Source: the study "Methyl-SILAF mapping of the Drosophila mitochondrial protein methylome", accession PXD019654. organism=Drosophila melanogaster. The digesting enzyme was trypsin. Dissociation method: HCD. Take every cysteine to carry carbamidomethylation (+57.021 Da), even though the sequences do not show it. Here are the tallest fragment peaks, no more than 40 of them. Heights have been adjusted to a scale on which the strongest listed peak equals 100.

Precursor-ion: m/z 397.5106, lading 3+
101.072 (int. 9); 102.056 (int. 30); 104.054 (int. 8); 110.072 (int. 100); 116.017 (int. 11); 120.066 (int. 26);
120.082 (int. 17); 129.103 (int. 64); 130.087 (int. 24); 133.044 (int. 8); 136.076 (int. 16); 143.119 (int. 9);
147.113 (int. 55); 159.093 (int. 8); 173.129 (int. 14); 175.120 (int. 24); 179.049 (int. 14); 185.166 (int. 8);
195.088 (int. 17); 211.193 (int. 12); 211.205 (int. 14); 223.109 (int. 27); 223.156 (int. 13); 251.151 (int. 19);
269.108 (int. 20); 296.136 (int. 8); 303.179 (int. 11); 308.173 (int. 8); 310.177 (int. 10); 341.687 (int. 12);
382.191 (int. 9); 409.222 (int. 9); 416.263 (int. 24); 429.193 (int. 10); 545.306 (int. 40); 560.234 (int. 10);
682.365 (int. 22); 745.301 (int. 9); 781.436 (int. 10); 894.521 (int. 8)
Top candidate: not identified